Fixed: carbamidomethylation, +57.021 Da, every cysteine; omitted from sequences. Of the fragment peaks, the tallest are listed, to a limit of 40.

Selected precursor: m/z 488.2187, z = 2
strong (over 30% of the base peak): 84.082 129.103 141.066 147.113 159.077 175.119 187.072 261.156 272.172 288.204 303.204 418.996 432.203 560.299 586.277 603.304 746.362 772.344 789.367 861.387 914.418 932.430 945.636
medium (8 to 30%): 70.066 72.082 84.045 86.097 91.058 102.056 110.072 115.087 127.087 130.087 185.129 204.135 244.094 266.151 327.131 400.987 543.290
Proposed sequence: ADGEK[Carbamyl]CPR, 90%
Mods: carbamylation on K5
Elemental formula: C37H62N14O15S
Error: -1.2 ppm
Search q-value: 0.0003
From protein: Isoleucine--tRNA ligase (ileS, A0A7H8U9I7)
Protein positions: 896-903
Taxon: Enterobacter cloacae
Precursor neutral mass: 974.423 Da
Fragment ions: 175.119 [y1], 272.172 [y2], 432.203 [y3], 603.304 [y4], 789.367 [y6], 187.072 [b2], 244.094 [b3], 586.277 [y4-NH3], 772.344 [y6-NH3], 159.077 [a2], 70.066 [immonium P], 84.045 [immonium E-H2O], 102.056 [immonium E]

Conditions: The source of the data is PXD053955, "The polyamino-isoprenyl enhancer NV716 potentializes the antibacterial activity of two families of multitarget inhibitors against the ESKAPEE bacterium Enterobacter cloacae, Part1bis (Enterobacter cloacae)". Organism: Enterobacter cloacae. Conditions of this sample: strain: ATCC 23355; material: cell lysate; extract: streptavidin enrichment of click-labelled proteins. Digested with trypsin. What were the spectra measured on? Q Exactive Plus. The software merged each recognised isotope cluster into one peak at charge 1.